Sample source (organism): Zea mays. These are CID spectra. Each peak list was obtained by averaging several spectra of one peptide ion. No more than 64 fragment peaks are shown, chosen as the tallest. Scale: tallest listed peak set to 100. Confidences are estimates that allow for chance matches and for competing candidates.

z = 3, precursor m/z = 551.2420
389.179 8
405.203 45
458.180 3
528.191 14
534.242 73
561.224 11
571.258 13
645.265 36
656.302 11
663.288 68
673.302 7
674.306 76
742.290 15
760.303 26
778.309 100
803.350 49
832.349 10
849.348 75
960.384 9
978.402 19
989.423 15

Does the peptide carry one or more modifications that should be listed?
Nope.

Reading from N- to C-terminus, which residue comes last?
Residue: arginine (R).

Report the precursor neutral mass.
Subtract 1.00728 from the m/z and multiply the result by 3: 1650.704 Da.

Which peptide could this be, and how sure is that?
MKEDGLEADEETER, probability 99%

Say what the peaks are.
778.309 y6+; 674.306 b6+; 849.348 y7+; 534.242 y4+; 663.288 y5+; 803.350 b7+; 405.203 y3+; 645.265 y5-H2O+; 760.303 y6-H2O+; 978.402 y8+; 989.423 b9+; 561.224 b5+; 656.302 b6-H2O+; 960.384 y8-H2O+; 389.179 b3+

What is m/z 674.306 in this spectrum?
Peak m/z 674.306 -> b6+: the first 6 residues (MKEDGL), charge 1+.